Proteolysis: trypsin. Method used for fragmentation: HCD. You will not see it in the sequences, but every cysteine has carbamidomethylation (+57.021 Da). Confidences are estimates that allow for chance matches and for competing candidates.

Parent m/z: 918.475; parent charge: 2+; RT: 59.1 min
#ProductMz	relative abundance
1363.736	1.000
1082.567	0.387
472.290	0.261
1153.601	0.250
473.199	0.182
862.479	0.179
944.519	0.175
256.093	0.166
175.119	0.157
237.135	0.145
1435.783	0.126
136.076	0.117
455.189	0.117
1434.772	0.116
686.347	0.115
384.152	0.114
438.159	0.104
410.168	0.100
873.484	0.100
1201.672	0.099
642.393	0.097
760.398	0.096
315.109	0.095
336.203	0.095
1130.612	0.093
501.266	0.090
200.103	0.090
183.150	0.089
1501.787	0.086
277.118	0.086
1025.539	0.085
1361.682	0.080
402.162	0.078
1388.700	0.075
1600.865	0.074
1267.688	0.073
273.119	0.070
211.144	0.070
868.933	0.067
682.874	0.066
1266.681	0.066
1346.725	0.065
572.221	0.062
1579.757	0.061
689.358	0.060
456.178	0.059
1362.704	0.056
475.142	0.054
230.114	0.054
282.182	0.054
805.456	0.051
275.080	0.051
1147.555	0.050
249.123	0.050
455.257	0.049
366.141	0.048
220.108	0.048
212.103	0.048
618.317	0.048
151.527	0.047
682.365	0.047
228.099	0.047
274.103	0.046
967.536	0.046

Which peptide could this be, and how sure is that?
1) DGTQAPLAGYGYGLPLSR: 99%

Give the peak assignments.
175.119 is y1 | 472.290 is y4 | 642.393 is y6 | 805.456 is y7 | 862.479 is y8 | 1025.539 is y9 | 1082.567 is y10 | 1153.601 is y11 | 1266.681 is y12 | 1363.736 is y13 | 682.365 is y13++ | 1434.772 is y14 | 274.103 is b3 | 402.162 is b4 | 473.199 is b5 | 455.257 is y4-NH3 | 256.093 is b3-H2O | 384.152 is b4-H2O | 455.189 is b5-H2O | 183.150 is int PL-CO | 200.103 is int QA | 211.144 is int PL | 212.103 is int TQ-H2O | 230.114 is int TQ | 282.182 is int APL | 136.076 is imm. Y | 1267.688 is y12 isotope | 1435.783 is y14 isotope

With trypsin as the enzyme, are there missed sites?
The peptide contains none.

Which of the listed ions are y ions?
y1, y4, y6, y7, y8, y9, y10, y11, y12, y13 and y14.

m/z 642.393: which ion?
The peak at m/z 642.393 belongs to y6, i.e. the last 6 residues (GLPLSR), charge 1+.

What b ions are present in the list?
b3, b4 and b5.